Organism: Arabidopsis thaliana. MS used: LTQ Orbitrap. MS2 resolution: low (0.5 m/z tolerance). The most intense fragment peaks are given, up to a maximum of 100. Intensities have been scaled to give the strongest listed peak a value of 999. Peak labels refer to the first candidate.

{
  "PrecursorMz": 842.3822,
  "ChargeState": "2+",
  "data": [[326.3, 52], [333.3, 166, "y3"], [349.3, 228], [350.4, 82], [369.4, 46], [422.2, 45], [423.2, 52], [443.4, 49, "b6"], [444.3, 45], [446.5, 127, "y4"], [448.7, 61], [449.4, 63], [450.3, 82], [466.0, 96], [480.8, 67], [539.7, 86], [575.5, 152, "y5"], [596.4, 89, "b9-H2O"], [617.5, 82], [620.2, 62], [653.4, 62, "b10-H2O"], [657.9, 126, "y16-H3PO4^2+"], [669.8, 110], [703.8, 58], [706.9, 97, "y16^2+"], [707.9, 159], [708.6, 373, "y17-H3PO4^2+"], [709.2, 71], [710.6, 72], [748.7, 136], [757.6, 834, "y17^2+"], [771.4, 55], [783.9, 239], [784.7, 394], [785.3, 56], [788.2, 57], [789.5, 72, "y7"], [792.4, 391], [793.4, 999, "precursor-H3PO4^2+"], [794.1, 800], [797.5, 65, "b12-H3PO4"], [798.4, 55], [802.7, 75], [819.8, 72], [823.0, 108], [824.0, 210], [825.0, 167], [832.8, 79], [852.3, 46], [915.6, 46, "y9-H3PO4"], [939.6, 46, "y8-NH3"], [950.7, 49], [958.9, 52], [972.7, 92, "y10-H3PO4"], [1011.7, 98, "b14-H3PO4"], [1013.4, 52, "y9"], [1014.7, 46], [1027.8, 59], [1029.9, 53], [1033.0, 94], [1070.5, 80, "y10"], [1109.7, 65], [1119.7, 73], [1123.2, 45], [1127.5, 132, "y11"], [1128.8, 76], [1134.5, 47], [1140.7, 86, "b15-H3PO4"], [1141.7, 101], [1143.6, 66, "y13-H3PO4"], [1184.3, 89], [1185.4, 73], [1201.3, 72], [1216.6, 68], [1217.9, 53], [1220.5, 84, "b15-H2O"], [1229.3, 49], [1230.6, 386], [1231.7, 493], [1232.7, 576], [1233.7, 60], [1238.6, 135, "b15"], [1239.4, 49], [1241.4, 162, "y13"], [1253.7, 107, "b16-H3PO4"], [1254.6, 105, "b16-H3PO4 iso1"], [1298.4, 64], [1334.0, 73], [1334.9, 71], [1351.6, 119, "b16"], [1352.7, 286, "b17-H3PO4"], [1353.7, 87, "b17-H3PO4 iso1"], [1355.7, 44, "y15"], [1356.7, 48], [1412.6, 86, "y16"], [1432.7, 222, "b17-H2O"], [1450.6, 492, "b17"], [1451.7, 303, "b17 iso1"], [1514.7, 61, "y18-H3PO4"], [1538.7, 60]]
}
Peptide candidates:
#1 AVTGGGGGGGGS(+79.97)DVELVSK (0.99)
Mods: phosphorylation on S12
Monoisotopic mass: 1682.7513 Da
Mass error: -0.8 ppm
Explained intensity: 45%
Bond coverage: 12 of 18
Protein: Transcription factor Pur-alpha 1 (PURA1, Q9SKZ1)
Residues: 16-34
Precursor neutral mass: 1682.750 Da
Order taken from the database: A1-V2, G11-S12, D13-V14, S18-K19